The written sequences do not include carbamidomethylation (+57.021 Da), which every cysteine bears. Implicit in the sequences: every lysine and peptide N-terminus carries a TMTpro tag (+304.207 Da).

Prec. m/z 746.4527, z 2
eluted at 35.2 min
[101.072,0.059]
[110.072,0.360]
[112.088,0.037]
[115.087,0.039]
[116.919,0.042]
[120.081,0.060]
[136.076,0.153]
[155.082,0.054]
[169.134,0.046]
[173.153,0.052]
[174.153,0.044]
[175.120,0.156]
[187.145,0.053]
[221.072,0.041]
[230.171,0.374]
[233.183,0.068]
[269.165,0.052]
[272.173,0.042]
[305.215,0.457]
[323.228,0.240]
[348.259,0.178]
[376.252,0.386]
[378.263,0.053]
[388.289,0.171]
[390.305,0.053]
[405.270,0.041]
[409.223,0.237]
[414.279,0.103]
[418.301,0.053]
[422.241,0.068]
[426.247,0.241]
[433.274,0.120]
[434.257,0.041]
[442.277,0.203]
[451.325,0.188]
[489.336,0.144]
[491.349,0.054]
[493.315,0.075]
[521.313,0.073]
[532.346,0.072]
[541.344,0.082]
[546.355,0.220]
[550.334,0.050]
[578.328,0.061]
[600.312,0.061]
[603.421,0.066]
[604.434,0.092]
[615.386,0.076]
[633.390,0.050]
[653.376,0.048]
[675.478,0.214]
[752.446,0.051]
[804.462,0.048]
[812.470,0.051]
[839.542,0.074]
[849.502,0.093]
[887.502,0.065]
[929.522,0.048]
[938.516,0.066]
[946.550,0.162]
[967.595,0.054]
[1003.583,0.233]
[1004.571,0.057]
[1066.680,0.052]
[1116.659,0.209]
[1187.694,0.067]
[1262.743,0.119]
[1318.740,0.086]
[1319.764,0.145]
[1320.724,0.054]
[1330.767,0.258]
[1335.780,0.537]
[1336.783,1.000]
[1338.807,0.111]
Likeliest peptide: ALGPPVQVPGPR, probability 99%
Modified residues: only the fixed ones | Calculated monoisotopic mass: 1490.8894 Da | Matched intensity: 34% | Bonds covered: 10 of 11 | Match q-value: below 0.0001 | Protein match: Voltage-dependent T-type calcium channel subunit alpha (Cacna1i, E9Q7P2) | Protein positions: 2022-2033
Annotation:
  101.072 imm. Q
  112.088 imm. R-17
  175.120 y1
  272.173 y2
  305.215 intact tag
  348.259 a1
  376.252 b1
  409.223 y4-17
  422.241 int PPVQ
  426.247 y4
  489.336 b2
  521.313 int PPVQV
  546.355 b3
  653.376 y6
  752.446 y7
  839.542 b6
  849.502 y8
  929.522 y9-17
  946.550 y9
  967.595 b7
  1003.583 y10
  1116.659 y11

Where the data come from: The sample was sourced from Mus musculus. Sample details: material: medial prefrontal cortex. Protease for the digest: trypsin. Which instrument? Orbitrap Fusion Lumos.